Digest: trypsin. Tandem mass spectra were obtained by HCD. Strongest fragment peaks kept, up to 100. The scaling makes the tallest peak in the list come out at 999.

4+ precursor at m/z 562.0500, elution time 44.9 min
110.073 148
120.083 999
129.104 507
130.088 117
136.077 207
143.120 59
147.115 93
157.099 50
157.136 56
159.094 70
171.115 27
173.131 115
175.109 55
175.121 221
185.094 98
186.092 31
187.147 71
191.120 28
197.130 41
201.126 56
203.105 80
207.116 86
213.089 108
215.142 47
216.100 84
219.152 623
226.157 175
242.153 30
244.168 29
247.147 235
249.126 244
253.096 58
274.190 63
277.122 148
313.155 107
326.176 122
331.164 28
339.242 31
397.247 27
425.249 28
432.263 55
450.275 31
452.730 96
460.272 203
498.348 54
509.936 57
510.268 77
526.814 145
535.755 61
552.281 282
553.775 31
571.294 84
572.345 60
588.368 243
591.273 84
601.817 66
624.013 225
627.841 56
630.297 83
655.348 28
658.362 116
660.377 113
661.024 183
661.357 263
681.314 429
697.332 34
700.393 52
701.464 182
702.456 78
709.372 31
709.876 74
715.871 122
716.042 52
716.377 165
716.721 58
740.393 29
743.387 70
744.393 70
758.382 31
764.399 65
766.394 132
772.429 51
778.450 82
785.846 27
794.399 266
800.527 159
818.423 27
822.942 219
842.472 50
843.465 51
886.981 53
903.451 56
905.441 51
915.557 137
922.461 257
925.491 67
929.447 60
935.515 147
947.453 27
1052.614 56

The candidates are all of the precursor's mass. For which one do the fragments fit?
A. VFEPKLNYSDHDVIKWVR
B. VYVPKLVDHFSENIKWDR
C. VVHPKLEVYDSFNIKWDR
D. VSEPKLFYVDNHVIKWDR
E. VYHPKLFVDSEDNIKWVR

A. Series b and y, matched ions: 17 for A, 3 for B, 3 for C, 3 for D and 6 for E.

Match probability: 0.90
Assignments: 110.073 Imm-H, 120.083 Imm-F, 136.077 Imm-Y, 159.094 Imm-W, 175.121 y1, 219.152 a2, 247.147 b2, 274.190 y2, 339.242 internal PKL, 460.272 y3, 526.814 y8(2+), 588.368 y4, 624.013 y15(3+), 627.841 y10(2+), 701.464 y5, 709.372 y11(2+), 716.042 y17(3+), 766.394 y12(2+), 800.527 y6, 822.942 y13(2+), 886.981 y14(2+), 915.557 y7, 935.515 y15(2+), 1052.614 y8